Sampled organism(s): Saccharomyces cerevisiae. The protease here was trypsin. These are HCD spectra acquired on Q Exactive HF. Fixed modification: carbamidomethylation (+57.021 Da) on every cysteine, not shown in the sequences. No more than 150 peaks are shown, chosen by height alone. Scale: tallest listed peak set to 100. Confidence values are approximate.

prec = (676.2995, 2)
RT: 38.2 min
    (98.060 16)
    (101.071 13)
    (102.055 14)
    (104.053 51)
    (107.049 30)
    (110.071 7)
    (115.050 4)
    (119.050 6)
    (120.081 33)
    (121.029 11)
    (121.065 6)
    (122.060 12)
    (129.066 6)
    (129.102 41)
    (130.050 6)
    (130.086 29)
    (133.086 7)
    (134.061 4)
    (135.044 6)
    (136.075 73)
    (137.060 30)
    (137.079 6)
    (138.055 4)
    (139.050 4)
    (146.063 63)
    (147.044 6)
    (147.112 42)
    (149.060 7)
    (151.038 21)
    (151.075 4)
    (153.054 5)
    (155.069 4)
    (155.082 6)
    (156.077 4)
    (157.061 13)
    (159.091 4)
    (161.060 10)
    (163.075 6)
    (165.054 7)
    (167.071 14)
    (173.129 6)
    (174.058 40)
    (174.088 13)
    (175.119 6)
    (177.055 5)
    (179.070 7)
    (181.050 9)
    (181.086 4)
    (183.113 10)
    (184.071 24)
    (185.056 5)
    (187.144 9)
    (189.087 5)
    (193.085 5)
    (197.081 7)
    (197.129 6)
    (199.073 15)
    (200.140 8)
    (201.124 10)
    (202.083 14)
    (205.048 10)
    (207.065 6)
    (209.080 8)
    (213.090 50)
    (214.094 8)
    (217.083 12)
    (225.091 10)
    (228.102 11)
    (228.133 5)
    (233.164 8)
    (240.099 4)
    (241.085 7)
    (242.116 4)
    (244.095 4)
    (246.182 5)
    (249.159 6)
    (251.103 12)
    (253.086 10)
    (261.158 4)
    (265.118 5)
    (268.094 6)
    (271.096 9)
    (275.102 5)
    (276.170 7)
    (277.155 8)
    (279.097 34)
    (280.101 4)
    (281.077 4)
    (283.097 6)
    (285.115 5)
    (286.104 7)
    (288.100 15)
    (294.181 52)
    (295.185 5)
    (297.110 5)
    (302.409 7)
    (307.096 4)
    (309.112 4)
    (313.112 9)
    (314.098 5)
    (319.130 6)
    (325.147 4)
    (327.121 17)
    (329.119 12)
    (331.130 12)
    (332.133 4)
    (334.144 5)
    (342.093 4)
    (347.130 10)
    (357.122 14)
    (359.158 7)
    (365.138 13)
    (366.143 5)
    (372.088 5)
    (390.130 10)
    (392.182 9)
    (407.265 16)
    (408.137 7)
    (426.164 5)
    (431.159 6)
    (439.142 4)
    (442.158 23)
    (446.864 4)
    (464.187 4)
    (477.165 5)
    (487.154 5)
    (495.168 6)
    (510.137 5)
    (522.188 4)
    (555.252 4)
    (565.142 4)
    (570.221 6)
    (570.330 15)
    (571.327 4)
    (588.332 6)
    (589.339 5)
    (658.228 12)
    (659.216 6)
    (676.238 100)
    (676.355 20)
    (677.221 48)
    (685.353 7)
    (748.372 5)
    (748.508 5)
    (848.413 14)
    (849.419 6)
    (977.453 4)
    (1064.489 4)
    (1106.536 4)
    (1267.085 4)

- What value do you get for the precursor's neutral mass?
  The m/z less the proton mass (1.00728), all multiplied by 2, is 1350.584 Da.

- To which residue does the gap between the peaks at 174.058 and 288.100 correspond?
  The step is 114.042; asparagine (N) has residue mass 114.043 and matches it.

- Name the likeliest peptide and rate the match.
  [Acetyl]-MNSEYDYLFK
Estimated confidence: 99%
Competing matches: n/a

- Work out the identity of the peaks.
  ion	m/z
imm(E)	102.055
imm(M)	104.053
imm(F)	120.081
y1-H2O	129.102
y1-NH3	130.086
imm(Y)	136.075
imm(Y) isotope	137.079
a1	146.063
y1	147.112
b1	174.058
y2-H2O	276.170
y2-NH3	277.155
b2	288.100
y2	294.181
y2 isotope	295.185
b3-H2O	357.122
int(EYD-H2O)	390.130
int(DYL)	392.182
y3	407.265
int(EYD)	408.137
int(YDY)	442.158
b4-NH3	487.154
int(SEYD)	495.168
y4	570.330
y5	685.353
y6	848.413
y6 isotope	849.419
y7	977.453
y8	1064.489